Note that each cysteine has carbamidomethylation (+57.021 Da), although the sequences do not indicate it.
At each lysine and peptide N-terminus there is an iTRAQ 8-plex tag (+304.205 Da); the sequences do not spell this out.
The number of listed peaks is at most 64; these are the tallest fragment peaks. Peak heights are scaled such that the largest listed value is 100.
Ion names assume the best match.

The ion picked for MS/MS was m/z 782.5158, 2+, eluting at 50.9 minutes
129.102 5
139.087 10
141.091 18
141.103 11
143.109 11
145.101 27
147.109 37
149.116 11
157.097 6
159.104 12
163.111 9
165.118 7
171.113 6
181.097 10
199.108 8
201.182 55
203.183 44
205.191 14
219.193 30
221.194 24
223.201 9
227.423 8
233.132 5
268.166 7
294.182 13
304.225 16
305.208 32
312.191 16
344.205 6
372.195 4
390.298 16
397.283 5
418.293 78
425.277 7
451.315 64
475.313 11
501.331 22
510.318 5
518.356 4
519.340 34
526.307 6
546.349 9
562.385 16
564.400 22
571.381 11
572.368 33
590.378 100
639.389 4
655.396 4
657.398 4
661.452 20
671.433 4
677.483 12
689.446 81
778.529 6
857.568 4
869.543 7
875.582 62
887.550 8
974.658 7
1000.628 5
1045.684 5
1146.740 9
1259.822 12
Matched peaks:
- AV internal, 171.113
- PT-H2O internal, 181.097
- PT internal, 199.108
- AVP internal, 268.166
- PTL-H2O internal, 294.182
- whole tag, 305.208
- PTL internal, 312.191
- a1, 390.298
- b1, 418.293
- y1, 451.315
- b2-H2O, 501.331
- b2, 519.340
- a3, 562.385
- y2, 564.400
- b3-H2O, 572.368
- b3, 590.378
- a4, 661.452
- b4-H2O, 671.433
- y3, 677.483
- b4, 689.446
- y4, 778.529
- y5-H2O, 857.568
- b6-H2O, 869.543
- y5, 875.582
- b6, 887.550
- y6, 974.658
- b7, 1000.628
- y7, 1045.684
- y8, 1146.740
Assignment: LTAVPTLLK, confident, 99%
PTMs: only the fixed ones
Molecular formula: C59[13C]14H130N16[15N]2O18
Calculated mass: 1563.0221 Da
Share of listed intensity explained: 60%
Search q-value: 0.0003
Taxon: Capra hircus
Observed mass: 1563.017 Da

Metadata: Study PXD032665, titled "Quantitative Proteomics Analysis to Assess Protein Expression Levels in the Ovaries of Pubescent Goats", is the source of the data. The origin of the sample is Capra hircus. Experimental condition: strain: Anhui white goat; material: ovary; itraq mix: prepubertal and pubertal ovaries. Digestion of the proteins employed trypsin. Run on Q Exactive HF.